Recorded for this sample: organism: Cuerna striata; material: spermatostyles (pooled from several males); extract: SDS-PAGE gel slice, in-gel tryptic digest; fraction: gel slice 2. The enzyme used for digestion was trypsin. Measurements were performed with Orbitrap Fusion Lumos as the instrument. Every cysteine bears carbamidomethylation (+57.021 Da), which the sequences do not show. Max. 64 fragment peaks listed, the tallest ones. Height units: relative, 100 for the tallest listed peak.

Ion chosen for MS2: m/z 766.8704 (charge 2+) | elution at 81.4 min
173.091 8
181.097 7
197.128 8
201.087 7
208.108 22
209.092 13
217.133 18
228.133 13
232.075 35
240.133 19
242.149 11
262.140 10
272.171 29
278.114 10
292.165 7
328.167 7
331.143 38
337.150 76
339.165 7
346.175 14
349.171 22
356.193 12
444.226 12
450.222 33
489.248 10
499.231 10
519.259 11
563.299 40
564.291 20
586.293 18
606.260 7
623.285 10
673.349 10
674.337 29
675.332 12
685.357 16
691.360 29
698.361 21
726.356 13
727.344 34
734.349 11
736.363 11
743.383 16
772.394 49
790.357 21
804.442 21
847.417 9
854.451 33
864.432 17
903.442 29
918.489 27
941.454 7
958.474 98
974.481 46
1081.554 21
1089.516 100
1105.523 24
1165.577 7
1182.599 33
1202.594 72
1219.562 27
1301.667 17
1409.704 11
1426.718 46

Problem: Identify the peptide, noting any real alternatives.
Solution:
* ACVIMWSVANEPR [secure, 99%]

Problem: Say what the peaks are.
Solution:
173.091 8 none
181.097 7 none
197.128 8 none
201.087 7 none
208.108 22 none
209.092 13 none
217.133 18 none
228.133 13 none
232.075 35 b2
240.133 19 none
242.149 11 none
262.140 10 none
272.171 29 y2
278.114 10 none
292.165 7 none
328.167 7 none
331.143 38 b3
337.150 76 none
339.165 7 none
346.175 14 none
349.171 22 none
356.193 12 none
444.226 12 b4
450.222 33 none
489.248 10 none
499.231 10 none
519.259 11 none
563.299 40 none
564.291 20 none
586.293 18 y5
606.260 7 none
623.285 10 none
673.349 10 none
674.337 29 none
675.332 12 none
685.357 16 y6
691.360 29 none
698.361 21 none
726.356 13 none
727.344 34 none
734.349 11 none
736.363 11 none
743.383 16 none
772.394 49 y7
790.357 21 none
804.442 21 none
847.417 9 none
854.451 33 none
864.432 17 none
903.442 29 none
918.489 27 none
941.454 7 y8-NH3
958.474 98 y8
974.481 46 none
1081.554 21 none
1089.516 100 y9
1105.523 24 none
1165.577 7 none
1182.599 33 none
1202.594 72 y10
1219.562 27 none
1301.667 17 y11
1409.704 11 none
1426.718 46 none

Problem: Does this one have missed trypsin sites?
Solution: Missed sites: 0.

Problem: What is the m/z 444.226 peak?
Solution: m/z 444.226, ion b4, the first 4 residues (ACVI), charge 1+.

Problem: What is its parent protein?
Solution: Beta-glucuronidase (g.39279, A0A1B6FKQ2, Cuerna arida), residues 461 to 473 (shared; other genes: 1).

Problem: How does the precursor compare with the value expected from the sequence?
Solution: m/z calculated: 766.8711. Resulting error: -0.9 ppm.